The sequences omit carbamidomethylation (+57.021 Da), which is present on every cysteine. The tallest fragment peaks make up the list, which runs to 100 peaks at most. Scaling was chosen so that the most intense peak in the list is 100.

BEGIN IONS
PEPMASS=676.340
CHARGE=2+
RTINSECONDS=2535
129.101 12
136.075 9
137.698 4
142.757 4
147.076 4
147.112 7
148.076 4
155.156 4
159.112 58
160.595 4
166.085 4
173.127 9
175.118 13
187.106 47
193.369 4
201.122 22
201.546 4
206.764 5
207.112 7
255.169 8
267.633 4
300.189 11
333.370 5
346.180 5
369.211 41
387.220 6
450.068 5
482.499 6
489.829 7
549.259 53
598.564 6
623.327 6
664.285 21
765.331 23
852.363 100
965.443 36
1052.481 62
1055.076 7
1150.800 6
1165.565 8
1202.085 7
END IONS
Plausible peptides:
#1 SVISISTDTGSER 99%
Backbone bonds with an ion: 8 of 12
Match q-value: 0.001
Protein's organism: Saccharomyces cerevisiae
Termini: one end was not made by the enzyme
Order not shown by the fragments: S1-V2, T9-E12
Fragment matches: 159.112 a2+ | 173.127 int. IS-CO | 175.118 y1+ | 187.106 b2+ | 201.122 int. IS | 300.189 b3+ | 369.211 b4-H2O+ | 387.220 b4+ | 549.259 y5+ | 664.285 y6+ | 765.331 y7+ | 852.363 y8+ | 965.443 y9+ | 1052.481 y10+ | 1165.565 y11+

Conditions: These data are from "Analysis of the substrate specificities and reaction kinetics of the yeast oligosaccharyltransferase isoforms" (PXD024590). Derived from Saccharomyces cerevisiae. Digestion of the proteins employed trypsin. MS instrument: Q Exactive | fragmentation: HCD.